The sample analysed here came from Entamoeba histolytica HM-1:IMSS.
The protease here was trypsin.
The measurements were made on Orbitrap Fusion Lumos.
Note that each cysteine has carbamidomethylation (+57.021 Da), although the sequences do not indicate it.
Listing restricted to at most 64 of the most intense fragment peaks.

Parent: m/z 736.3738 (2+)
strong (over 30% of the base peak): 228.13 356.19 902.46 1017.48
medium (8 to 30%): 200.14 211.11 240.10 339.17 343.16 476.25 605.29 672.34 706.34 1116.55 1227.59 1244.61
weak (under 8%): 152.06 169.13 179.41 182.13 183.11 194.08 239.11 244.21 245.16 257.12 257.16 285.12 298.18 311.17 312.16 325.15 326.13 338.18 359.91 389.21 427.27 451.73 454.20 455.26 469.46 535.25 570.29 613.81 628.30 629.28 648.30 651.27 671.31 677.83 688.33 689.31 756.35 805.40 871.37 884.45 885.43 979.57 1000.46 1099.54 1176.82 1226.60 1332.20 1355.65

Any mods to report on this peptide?
Nope.

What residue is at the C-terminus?
It is lysine (K).

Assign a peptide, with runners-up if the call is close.
VQQVDPVTESNQK 0.99

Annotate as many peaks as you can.
200.14 [a2], 211.11 [b2-NH3], 228.13 [b2], 257.12 [internal QQ], 257.16 [y2-H2O], 298.18 [internal PVT], 312.16 [internal VDP], 338.18 [b3-H2O], 339.17 [b3-NH3], 343.16 [internal QVD], 356.19 [b3], 389.21 [y3], 427.27 [a4], 451.73 [y8 2+], 455.26 [b4], 476.25 [y4], 570.29 [b5], 605.29 [y5], 613.81 [y11-H2O 2+], 628.30 [internal PVTESN], 677.83 [y12-H2O 2+], 688.33 [y6-H2O], 689.31 [y6-NH3], 706.34 [y6], 805.40 [y7], 884.45 [y8-H2O], 885.43 [y8-NH3], 902.46 [y8], 1000.46 [y9-NH3], 1017.48 [y9], 1116.55 [y10], 1226.60 [y11-H2O], 1227.59 [y11-NH3], 1244.61 [y11], 1355.65 [y12-NH3]

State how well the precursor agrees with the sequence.
Referenced to the computed m/z of 736.3730, the error is +1.1 ppm.

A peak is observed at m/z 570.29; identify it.
The annotation at m/z 570.29 is b5, which stands for the first 5 residues (VQQVD), charge 1+.